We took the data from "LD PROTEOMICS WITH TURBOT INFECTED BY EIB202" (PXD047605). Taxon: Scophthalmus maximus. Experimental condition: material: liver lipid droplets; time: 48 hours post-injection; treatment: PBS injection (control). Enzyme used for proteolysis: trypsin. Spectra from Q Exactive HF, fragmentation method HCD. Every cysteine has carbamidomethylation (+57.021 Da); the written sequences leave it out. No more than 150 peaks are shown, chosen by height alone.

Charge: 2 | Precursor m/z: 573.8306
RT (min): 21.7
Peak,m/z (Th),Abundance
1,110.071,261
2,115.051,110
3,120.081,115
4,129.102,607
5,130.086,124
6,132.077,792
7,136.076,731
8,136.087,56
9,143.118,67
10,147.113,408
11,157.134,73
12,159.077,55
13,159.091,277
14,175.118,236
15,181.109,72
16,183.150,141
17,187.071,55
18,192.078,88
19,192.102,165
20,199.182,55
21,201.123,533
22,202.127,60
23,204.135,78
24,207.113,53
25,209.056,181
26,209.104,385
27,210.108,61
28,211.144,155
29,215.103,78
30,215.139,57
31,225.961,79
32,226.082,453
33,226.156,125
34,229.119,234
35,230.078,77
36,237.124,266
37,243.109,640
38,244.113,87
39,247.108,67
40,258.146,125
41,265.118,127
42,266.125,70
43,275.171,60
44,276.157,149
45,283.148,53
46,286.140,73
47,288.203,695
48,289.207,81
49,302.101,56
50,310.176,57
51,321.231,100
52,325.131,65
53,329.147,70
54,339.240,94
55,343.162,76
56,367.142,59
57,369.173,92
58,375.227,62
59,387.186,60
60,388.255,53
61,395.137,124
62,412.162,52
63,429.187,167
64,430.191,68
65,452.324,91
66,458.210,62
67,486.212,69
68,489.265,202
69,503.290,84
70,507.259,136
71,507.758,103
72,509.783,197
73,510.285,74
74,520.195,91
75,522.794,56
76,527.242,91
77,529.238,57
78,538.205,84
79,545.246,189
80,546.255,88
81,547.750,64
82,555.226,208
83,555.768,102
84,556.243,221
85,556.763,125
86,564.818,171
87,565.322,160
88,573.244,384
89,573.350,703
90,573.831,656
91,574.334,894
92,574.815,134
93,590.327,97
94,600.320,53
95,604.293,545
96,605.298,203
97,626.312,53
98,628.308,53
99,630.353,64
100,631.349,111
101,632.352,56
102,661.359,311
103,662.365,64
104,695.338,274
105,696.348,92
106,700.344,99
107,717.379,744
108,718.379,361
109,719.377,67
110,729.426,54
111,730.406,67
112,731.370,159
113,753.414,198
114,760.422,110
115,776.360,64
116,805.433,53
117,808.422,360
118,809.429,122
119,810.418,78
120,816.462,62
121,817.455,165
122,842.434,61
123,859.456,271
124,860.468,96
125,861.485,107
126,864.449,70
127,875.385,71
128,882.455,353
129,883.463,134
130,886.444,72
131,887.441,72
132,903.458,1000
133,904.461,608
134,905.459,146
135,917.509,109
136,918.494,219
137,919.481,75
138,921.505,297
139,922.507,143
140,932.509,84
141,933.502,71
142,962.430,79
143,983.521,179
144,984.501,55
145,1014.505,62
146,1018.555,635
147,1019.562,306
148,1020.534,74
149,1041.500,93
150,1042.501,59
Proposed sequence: KPILYEDLR, probability 0.99
Theoretical neutral mass: 1145.6445 Da
Precursor error: +1.9 ppm
Intensity explained: 24%
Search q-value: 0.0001
Fragment annotation:
mz,ion
175.12,y1
288.20,y2
695.34,y5
808.42,y6
921.51,y7
1018.56,y8
509.78,y8(2+)
226.16,b2
339.24,b3
452.32,b4
859.46,b7
321.23,b3-H2O
842.43,b7-NH3
573.83,p(2+)
136.08,Imm-Y
289.21,y2+i
510.29,y8(2+)+i
574.33,p(2+)+i
696.35,y5+i
809.43,y6+i
922.51,y7+i
1019.56,y8+i
Probable second peptide in the scan: NQWIDNVEK (2+), giving y1 147.11, b2 243.11, y2 276.16, y3 375.23, b3 429.19, y4 489.27, y5 604.29, y6 717.38, y7 903.46